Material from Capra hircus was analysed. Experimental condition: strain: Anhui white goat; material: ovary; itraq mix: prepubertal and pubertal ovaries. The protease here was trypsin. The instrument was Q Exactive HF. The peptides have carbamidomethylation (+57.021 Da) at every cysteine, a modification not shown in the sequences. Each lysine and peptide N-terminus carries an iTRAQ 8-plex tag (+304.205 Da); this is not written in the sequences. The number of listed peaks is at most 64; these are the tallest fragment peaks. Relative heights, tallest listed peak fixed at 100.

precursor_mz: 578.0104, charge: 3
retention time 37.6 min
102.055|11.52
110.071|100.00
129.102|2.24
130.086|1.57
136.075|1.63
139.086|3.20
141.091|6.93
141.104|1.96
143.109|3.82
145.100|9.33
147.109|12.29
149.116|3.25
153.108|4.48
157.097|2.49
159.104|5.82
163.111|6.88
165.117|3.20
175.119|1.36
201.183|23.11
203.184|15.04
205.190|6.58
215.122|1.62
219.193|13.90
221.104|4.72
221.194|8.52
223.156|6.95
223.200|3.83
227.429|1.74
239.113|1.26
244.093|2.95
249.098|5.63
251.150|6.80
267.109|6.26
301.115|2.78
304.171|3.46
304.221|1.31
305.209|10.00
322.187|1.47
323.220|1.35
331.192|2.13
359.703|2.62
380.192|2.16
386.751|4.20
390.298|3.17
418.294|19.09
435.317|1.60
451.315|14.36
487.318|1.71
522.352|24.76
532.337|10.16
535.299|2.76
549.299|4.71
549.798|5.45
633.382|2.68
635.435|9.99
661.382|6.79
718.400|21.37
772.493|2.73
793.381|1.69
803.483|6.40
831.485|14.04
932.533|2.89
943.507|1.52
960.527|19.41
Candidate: INEGLEHLAK
Confidence: 0.99
Other candidates: none close
Mods: only the fixed ones
Chemical formula: C63[13C]14H130N20[15N]2O22
Calculated mass: 1731.0140 Da
Share of listed intensity explained: 66%
Bond coverage: 9 of 9
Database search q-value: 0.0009
Protein's organism: Capra hircus
Residues the ladder does not order: none
Explained peaks:
Imm-H: 110.071
y2: 522.352
b4: 718.400
b6: 960.527
b1: 418.294
y1: 451.315
b5: 831.485
Imm-E: 102.055
b2: 532.337
intact tag: 305.209
y3: 635.435
int. HL-CO: 223.156
int. HL: 251.150
b3: 661.382
a5: 803.483
int. EH: 267.109
int. EH-H2O: 249.098
b7++ isotope: 549.798
b7++: 549.299
y4++: 386.751
a1: 390.298
int. NE: 244.093
a6: 932.533
int. NEG: 301.115
y4: 772.493
a3: 633.382
int. LEH: 380.192
b6-NH3: 943.507
int. HLA: 322.187
int. EH-CO: 239.113